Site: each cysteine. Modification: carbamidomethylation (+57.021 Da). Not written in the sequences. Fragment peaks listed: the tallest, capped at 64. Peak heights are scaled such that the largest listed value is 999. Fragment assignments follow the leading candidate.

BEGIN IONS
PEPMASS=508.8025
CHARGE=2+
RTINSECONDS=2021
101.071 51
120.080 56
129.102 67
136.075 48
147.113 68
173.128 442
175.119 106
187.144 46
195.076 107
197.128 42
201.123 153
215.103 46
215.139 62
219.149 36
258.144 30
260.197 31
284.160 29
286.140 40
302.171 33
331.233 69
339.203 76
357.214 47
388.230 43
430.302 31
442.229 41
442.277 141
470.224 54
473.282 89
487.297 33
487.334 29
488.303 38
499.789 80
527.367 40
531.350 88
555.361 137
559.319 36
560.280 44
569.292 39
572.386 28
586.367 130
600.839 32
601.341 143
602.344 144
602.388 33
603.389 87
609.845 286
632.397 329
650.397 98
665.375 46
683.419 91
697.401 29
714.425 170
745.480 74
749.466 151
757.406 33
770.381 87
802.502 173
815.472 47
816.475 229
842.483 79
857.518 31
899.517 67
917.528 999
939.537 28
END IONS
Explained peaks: 129.102: y1-18 | 147.113: y1 | 173.128: a2 | 201.123: b2 | 260.197: y2 | 331.233: y3 | 357.214: int. LTAA | 602.344: y6 | 757.406: b8 | 816.475: y8 | 899.517: y9-18 | 917.528: y9
Matches: {"VTLTAAEALK": 0.85, "SLTLNVVNR picked at isotope +1": 0.10, "VTTLAAEALK": 0.05}
Elemental formula: C45H81N11O15; Theoretical neutral mass: 1015.5914 Da; Matched intensity: 37%; Bonds covered: 6 of 9; Taxon: Homo sapiens; Stretches of unproven order: L3-T4, A5-E7
Further peaks fit a co-eluting peptide: RTLALQQQLQAVR, 3+, precursor 508.97. Ions: 175.119: y1 | 442.277: b4 | 473.282: y4 | 555.361: b5 | 586.367: y5 | 683.419: b6 | 714.425: y6 | 842.483: y7 | 939.537: b8

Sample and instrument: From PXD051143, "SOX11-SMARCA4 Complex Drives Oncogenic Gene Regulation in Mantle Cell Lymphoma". This one is from Homo sapiens. Recorded for this sample: strain: JVM2; material: nuclear protein extract; genotype: BioID2-SOX11 fusion; treatment: doxycycline 0.1 ug/mL and biotin 50 uM; time: 24 h; extract: streptavidin pull-down of biotinylated proteins. Protease used: trypsin. Spectra were acquired by HCD fragmentation; the instrument was Orbitrap Fusion Lumos.